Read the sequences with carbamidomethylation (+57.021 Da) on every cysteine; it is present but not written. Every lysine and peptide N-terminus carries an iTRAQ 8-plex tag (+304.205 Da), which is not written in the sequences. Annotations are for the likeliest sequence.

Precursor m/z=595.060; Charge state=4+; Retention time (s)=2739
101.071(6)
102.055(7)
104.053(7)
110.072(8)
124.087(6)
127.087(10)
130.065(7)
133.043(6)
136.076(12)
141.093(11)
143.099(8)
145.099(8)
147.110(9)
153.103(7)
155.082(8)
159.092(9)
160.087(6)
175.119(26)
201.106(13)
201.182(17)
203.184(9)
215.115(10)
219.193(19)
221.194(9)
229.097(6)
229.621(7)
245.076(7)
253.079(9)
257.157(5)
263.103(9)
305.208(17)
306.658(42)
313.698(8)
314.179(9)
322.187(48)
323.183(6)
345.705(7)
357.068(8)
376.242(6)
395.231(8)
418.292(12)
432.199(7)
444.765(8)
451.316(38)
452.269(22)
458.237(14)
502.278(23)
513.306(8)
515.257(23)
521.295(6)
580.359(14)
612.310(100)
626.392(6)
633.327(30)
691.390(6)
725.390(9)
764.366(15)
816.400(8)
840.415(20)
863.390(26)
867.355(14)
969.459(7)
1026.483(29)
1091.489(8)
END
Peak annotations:
- 451.316: y1 +K
- 580.359: y2 +E
- 513.306: b2 +AH
- 257.157: b2 2+
- 626.392: b3 +L
- 313.698: b3 2+
- 395.231: b4 2+ +Y
- 444.765: b5 2+ +V
- 502.278: b6 2+ +D
- 633.327: b8 2+ +FD
- 764.366: b10 2+ +FD
- 691.390: y3-NH3
- 345.705: y3-H2O 2+
- 101.071: immonium Q
- 102.055: immonium E
- 110.072: immonium H
- 136.076: immonium Y
Ranking:
* AHLYVDFDFDAAQEK | 99%
Mods: only the fixed ones
Calculated monoisotopic mass: 2376.2211 Da
Matched intensity: 24%
Backbone bonds with an ion: 9 of 14
Species: Penaeus vannamei
Cleavage: one end was not made by the enzyme
Order not shown by the fragments: A1-H2, F7-D8, F9-D10, A11-Q13

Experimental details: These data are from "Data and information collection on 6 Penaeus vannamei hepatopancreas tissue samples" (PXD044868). Sample from Penaeus vannamei. Sample conditions: material: hepatopancreas; treatment: white spot syndrome virus infection; time: 12 h post infection. Enzyme: trypsin. Instrument: Q Exactive HF.